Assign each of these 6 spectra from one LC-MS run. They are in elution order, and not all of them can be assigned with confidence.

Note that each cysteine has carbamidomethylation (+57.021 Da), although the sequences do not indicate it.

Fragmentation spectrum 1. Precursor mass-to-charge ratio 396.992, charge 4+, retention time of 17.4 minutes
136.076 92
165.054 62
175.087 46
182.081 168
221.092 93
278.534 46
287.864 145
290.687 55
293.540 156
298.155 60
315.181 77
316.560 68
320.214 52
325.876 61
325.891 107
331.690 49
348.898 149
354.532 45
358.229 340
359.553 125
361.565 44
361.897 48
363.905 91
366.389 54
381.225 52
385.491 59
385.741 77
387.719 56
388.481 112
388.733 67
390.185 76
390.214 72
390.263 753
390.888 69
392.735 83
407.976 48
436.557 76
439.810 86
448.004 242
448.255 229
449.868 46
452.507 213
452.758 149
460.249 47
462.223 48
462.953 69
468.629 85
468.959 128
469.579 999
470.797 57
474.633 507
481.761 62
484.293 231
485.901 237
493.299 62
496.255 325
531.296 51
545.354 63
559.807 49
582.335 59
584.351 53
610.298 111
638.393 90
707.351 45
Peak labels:
| m/z | ion |
|---|---|
| 182.081 | y1+ +Y |
| 496.255 | y3+ +WK |
| 610.298 | y4+ +N |
| 707.351 | y5+ +P |
| 439.810 | b7++ |
| 293.540 | b7+++ |
| 325.891 | b8+++ +P |
| 545.354 | b9++ +N |
| 363.905 | b9+++ |
| 638.393 | b10++ +W |
| 468.629 | b11+++ +K |
| 392.735 | parent-NH3++++ |
| 136.076 | Y immonium |
| 468.959 | b11+++ 13C |
Top hit: KRVRKLPPNWKY, highly likely

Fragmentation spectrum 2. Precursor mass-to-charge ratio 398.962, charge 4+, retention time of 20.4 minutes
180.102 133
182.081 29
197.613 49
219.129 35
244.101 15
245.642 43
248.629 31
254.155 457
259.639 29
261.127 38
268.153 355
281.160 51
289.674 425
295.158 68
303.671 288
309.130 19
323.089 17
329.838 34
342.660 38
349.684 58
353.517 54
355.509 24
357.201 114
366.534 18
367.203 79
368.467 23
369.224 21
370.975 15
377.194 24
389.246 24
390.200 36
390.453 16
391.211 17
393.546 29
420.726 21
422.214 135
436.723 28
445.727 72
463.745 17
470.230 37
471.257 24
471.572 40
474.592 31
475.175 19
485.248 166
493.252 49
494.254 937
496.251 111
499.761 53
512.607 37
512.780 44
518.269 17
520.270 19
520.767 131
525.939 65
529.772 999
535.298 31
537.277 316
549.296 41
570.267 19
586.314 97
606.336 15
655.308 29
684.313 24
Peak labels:
| m/z | ion |
|---|---|
| 182.081 | y1+ +Y |
| 496.251 | y4+ +SRA |
| 248.629 | y4++ |
| 377.194 | y7++ +TGV |
| 445.727 | y8++ +H |
| 494.254 | y9++ +P |
| 329.838 | y9+++ |
| 529.772 | y10++ +A |
| 353.517 | y10+++ |
| 586.314 | y11++ +I |
| 391.211 | y11+++ |
| 474.592 | y13+++ +HI |
| 512.607 | y14+++ +N |
| 309.130 | b3+ +GNH |
| 422.214 | b4+ +I |
| 535.298 | b5+ +I |
| 268.153 | b5++ |
| 606.336 | b6+ +A |
| 303.671 | b6++ |
| 420.726 | b8++ +PH |
| 499.761 | b10++ +TG |
| 549.296 | b11++ +V |
| 366.534 | b11+++ |
| 436.723 | y8-H2O++ |
| 485.248 | y9-H2O++ |
| 520.767 | y10-H2O++ |
| 518.269 | b5-NH3+ |
| 259.639 | b5-NH3++ |
| 295.158 | b6-NH3++ |
Top hit: GNHIIAPHTGVSRAY, almost certain

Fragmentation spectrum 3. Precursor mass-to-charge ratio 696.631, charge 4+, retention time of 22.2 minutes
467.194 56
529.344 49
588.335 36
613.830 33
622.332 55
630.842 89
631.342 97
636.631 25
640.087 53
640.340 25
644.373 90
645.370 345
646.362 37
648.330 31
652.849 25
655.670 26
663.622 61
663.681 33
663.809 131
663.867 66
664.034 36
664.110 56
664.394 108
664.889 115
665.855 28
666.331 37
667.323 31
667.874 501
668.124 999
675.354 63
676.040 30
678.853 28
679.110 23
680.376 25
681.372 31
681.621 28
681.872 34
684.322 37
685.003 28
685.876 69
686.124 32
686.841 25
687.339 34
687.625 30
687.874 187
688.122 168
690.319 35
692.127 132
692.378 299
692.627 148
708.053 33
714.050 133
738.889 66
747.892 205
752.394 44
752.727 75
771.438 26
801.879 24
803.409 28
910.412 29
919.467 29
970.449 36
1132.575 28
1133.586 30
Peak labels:
| m/z | ion |
|---|---|
| 529.344 | y5+ |
| 644.373 | y6+ +D |
| 645.370 | y11++ |
| 667.874 | y23++++ |
| 747.892 | b13++ |
| 714.050 | b18+++ |
| 752.394 | b19+++ +D |
| 681.372 | b12-H2O++ |
| 681.872 | b12-NH3++ |
| 738.889 | b13-H2O++ |
| 692.127 | parent-H2O++++ |
| 692.378 | parent-NH3++++ |
| 668.124 | y23++++ 13C |
| 692.627 | parent-NH3++++ 13C |
| 752.727 | b19+++ 13C |
Top hit: DNRTRKTNPKAPDFVRKDDRAVAL, about even

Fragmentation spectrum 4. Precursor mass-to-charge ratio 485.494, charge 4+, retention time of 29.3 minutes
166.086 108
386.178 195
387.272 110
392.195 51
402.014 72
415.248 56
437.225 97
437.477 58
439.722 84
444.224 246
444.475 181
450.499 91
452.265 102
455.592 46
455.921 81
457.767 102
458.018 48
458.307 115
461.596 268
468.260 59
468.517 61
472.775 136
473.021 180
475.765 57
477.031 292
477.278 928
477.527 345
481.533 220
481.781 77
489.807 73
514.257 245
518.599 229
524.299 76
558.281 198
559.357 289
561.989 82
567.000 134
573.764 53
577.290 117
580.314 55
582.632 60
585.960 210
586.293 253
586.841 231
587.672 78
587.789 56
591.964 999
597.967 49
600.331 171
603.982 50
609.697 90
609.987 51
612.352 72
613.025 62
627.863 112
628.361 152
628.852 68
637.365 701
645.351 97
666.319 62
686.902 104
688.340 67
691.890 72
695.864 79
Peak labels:
| m/z | ion |
|---|---|
| 166.086 | y1+ +F |
| 666.319 | y5+ |
| 695.864 | y11++ |
| 518.599 | y12+++ +Y |
| 386.178 | b3+ +RND |
| 514.257 | b8++ |
| 587.789 | b9++ +F |
| 392.195 | b9+++ |
| 558.281 | b13+++ |
| 591.964 | b14+++ +T |
Top hit: RNDYNKVHFVRNETF, almost certain

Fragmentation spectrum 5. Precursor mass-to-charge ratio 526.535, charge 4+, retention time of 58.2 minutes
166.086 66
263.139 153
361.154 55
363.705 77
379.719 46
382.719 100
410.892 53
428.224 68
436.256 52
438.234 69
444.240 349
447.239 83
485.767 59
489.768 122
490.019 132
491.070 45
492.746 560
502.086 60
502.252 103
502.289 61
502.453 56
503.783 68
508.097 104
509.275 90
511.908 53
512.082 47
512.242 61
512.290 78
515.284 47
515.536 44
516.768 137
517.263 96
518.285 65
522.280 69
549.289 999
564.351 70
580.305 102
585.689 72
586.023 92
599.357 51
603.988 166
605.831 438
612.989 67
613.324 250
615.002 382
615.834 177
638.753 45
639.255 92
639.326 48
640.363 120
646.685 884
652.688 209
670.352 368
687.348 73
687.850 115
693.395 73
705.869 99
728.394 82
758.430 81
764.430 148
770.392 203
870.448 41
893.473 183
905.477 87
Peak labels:
| m/z | ion |
|---|---|
| 166.086 | y1+ +F |
| 436.256 | y4+ +AAK |
| 564.351 | y5+ +K |
| 693.395 | y6+ +E |
| 764.430 | y7+ +A |
| 382.719 | y7++ |
| 893.473 | y8+ +E |
| 447.239 | y8++ |
| 503.783 | y9++ +I |
| 363.705 | b7++ |
| 428.224 | b8++ +E |
| 492.746 | b9++ +E |
| 549.289 | b10++ +L |
| 605.831 | b11++ +I |
| 670.352 | b12++ +E |
| 705.869 | b13++ +A |
| 770.392 | b14++ +E |
| 580.305 | b16+++ +KA |
| 905.477 | b17++ +A |
| 603.988 | b17+++ |
| 646.685 | b18+++ +K |
| 438.234 | y8-H2O++ |
| 615.834 | y11-H2O++ |
| 522.280 | parent-NH3++++ |
Top hit: RREAAAAEELIEAEKAAKF, highly likely

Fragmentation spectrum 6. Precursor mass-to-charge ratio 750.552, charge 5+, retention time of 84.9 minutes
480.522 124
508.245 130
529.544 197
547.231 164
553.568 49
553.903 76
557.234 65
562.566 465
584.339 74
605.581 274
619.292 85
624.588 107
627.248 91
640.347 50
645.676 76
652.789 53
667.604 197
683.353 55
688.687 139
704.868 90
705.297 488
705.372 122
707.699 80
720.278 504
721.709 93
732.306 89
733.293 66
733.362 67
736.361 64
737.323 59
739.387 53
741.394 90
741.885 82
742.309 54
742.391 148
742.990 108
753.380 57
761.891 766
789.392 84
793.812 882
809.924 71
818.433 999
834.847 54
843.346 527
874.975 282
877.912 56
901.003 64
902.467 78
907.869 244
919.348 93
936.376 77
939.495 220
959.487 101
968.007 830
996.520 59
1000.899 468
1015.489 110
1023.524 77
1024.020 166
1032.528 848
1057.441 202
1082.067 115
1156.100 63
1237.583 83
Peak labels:
| m/z | ion |
|---|---|
| 640.347 | y11++ |
| 704.868 | y12++ +E |
| 761.891 | y13++ +N |
| 818.433 | y14++ +L |
| 874.975 | y15++ +L |
| 939.495 | y16++ +E |
| 968.007 | y17++ +G |
| 645.676 | y17+++ |
| 1032.528 | y18++ +E |
| 688.687 | y18+++ |
| 1082.067 | y19++ +V |
| 721.709 | y19+++ |
| 627.248 | b12++ |
| 720.278 | b14++ +AD |
| 480.522 | b14+++ |
| 793.812 | b15++ +F |
| 529.544 | b15+++ |
| 843.346 | b16++ +V |
| 562.566 | b16+++ |
| 907.869 | b17++ +E |
| 605.581 | b17+++ |
| 936.376 | b18++ +G |
| 624.588 | b18+++ |
| 1000.899 | b19++ +E |
| 667.604 | b19+++ |
| 1057.441 | b20++ +L |
| 705.297 | b20+++ |
| 742.990 | b21+++ +L |
| 753.380 | y13-NH3++ |
| 809.924 | y14-NH3++ |
| 959.487 | y17-NH3++ |
| 1023.524 | y18-H2O++ |
| 1024.020 | y18-NH3++ |
| 705.372 | y12++ 13C |
Top hit: HSVADEHGDASM[Oxidation]ADFVEGELLNEQVEAVKKVSEY, highly likely

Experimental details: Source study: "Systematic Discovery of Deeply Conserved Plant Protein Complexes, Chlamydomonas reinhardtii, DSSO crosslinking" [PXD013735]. Sample species: Chlamydomonas reinhardtii. The sample: run type: fraction series; strain: UTEX 90; material: whole-cell native extract; treatment: DSSO crosslinking (0.5 mM, 1 hour); extract: size exclusion chromatography fraction of native extract; fraction: SEC fraction 16. For digestion, chymotrypsin was used. For these measurements the instrument was Orbitrap Fusion Lumos and fragmentation was done by CID.